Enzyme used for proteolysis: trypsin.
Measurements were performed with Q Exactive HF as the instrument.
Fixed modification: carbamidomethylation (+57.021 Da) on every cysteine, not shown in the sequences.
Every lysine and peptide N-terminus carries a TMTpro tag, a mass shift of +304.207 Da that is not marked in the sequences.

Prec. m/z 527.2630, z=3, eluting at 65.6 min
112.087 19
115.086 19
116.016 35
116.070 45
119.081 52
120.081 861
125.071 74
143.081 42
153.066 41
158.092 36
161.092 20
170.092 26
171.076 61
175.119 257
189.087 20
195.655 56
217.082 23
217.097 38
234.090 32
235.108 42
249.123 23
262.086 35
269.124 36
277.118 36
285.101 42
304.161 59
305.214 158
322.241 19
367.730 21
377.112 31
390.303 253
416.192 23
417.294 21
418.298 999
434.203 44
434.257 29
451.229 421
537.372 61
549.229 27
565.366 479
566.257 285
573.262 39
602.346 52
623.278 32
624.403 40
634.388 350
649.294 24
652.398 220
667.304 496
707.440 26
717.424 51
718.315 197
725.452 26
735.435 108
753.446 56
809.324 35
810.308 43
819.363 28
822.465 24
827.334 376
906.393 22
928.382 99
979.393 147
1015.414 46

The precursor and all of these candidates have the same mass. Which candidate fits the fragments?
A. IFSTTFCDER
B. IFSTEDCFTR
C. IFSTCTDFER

C, sequence IFSTCTDFER. Matches (b and y ions) = 9 for A, 8 for B and 12 for C.

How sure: 99%
Assignments: 175.119 (y1) | 304.161 (y2) | 451.229 (y3) | 566.257 (y4) | 667.304 (y5) | 827.334 (y6) | 928.382 (y7) | 1015.414 (y8) | 418.298 (b1) | 565.366 (b2) | 652.398 (b3) | 753.446 (b4) | 158.092 (y1-NH3) | 434.203 (y3-NH3) | 549.229 (y4-NH3) | 649.294 (y5-H2O) | 809.324 (y6-H2O) | 810.308 (y6-NH3) | 634.388 (b3-H2O) | 735.435 (b4-H2O) | 390.303 (a1) | 537.372 (a2) | 624.403 (a3) | 725.452 (a4) | 161.092 (internal ST-CO) | 171.076 (internal ST-H2O) | 189.087 (internal ST) | 217.082 (internal TD) | 217.097 (internal FS-H2O) | 234.090 (internal TC-CO) | 235.108 (internal FS) | 249.123 (internal FE-CO) | 262.086 (internal TC) | 277.118 (internal FE) | 377.112 (internal CTD) | 112.087 (R-NH3 immonium) | 120.081 (F immonium) | 305.214 (cleaved tag)